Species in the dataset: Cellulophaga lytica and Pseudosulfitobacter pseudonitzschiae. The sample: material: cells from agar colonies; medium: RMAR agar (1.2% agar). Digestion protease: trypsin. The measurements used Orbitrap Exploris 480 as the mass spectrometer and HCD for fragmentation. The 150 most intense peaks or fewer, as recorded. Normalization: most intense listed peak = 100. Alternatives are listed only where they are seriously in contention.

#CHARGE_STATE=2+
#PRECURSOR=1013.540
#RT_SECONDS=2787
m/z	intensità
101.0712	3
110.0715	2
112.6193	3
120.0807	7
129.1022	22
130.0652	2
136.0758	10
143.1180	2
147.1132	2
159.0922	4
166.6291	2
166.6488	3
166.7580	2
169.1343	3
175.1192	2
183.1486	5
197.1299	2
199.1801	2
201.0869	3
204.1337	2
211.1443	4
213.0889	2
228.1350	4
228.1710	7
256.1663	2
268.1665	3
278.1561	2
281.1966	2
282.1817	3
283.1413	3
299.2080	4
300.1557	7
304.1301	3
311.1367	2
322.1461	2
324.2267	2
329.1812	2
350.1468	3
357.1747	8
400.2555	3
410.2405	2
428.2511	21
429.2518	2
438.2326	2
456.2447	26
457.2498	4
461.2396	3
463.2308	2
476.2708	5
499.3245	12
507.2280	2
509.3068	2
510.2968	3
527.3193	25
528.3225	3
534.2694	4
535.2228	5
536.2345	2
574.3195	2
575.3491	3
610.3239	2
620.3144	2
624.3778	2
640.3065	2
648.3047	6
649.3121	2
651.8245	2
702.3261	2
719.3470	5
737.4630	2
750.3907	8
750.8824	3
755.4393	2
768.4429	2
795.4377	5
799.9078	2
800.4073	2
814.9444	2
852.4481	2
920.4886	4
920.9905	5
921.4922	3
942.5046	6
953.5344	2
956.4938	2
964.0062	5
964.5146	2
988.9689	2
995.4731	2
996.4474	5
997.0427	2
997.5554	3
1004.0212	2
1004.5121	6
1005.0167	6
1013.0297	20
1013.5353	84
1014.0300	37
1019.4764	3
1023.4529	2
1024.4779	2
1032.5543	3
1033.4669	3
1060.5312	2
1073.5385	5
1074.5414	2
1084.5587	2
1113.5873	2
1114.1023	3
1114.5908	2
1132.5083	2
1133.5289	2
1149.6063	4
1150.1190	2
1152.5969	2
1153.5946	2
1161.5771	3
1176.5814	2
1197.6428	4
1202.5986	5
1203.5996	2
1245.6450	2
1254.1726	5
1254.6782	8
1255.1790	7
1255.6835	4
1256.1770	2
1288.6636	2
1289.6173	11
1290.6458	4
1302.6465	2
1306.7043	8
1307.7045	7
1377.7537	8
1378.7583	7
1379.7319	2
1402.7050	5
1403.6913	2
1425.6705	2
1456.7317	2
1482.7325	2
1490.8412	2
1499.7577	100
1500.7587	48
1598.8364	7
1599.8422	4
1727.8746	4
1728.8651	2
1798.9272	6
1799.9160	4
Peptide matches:
- VKAEVPLSEMFGYVTSLR 99%
Mods: none
Theoretical neutral mass: 2025.0605 Da
Intensity explained: 59%
Backbone bonds with an ion: 14 of 17
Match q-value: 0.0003
Species: Cellulophaga lytica
Observed mass: 2025.065 Da
Cleavage: one end was not made by the enzyme
Order not shown by the fragments: V14-L17
Peak identities:
| m/z | ion |
|---|---|
| 120.0807 | Imm-F |
| 136.0758 | Imm-Y |
| 169.1343 | int(VP-CO) |
| 175.1192 | y1 |
| 197.1299 | int(VP) |
| 201.0869 | int(AE) |
| 211.1443 | b2-NH3 |
| 228.1710 | b2 |
| 281.1966 | b3-H2O |
| 282.1817 | b3-NH3 |
| 299.2080 | b3 |
| 300.1557 | int(AEV) |
| 329.1812 | int(KAE) |
| 400.2555 | a4 |
| 410.2405 | b4-H2O |
| 428.2511 | b4 |
| 429.2518 | b4 isotope |
| 499.3245 | a5 |
| 509.3068 | b5-H2O |
| 510.2968 | b5-NH3 |
| 527.3193 | b5 |
| 528.3225 | b5 isotope |
| 534.2694 | b10-NH3²⁺ |
| 575.3491 | y5 |
| 624.3778 | b6 |
| 737.4630 | b7 |
| 750.3907 | y13²⁺ |
| 795.4377 | y7 |
| 799.9078 | y14²⁺ |
| 800.4073 | y14²⁺ isotope |
| 942.5046 | y8 |
| 953.5344 | b9 |
| 964.0062 | y17²⁺ |
| 964.5146 | y17²⁺ isotope |
| 1013.5353 | precursor²⁺ |
| 1014.0300 | precursor²⁺ isotope |
| 1073.5385 | y9 |
| 1074.5414 | y9 isotope |
| 1084.5587 | b10 |
| 1202.5986 | y10 |
| 1203.5996 | y10 isotope |
| 1288.6636 | b12 |
| 1289.6173 | y11 |
| 1402.7050 | y12 |
| 1482.7325 | y13-NH3 |
| 1499.7577 | y13 |
| 1500.7587 | y13 isotope |
| 1598.8364 | y14 |
| 1599.8422 | y14 isotope |
| 1727.8746 | y15 |
| 1728.8651 | y15 isotope |
| 1798.9272 | y16 |
| 1799.9160 | y16 isotope |